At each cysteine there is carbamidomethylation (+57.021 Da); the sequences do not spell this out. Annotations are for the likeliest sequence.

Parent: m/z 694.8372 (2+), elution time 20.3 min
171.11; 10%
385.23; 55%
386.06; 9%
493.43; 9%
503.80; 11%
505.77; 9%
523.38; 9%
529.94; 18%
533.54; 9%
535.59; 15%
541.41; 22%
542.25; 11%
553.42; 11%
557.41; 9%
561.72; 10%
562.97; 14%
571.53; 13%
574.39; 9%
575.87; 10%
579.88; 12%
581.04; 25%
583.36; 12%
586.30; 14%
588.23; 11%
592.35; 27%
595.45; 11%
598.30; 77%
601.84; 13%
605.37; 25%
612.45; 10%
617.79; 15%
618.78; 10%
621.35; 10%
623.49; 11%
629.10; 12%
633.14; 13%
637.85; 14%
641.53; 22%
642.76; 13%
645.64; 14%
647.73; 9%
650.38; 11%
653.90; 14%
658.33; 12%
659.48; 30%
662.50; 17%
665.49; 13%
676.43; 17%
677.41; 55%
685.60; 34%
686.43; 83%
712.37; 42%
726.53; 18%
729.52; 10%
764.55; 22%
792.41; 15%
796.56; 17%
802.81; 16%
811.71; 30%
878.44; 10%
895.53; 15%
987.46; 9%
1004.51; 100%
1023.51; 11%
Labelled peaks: 677.41 (y6) | 792.41 (y7) | 1004.51 (y9) | 385.23 (b3) | 712.37 (b6) | 987.46 (y9-NH3) | 685.60 (parent-H2O^2) | 386.06 (b3 isotope)
Proposed peptides:
1. RIDPDDNPHGPR - 0.90
PTMs: none; Elemental formula: C57H89N21O20; Error: +0.4 ppm; Bond coverage: 3 of 11; Order not fixed by the main ion series: R1-D3, P4-D5, N7-R12

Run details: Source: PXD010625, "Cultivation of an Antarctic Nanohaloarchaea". enzyme=trypsin. The instrument used was Orbitrap Fusion Lumos. Fragment m/z values are accurate only to about 0.5.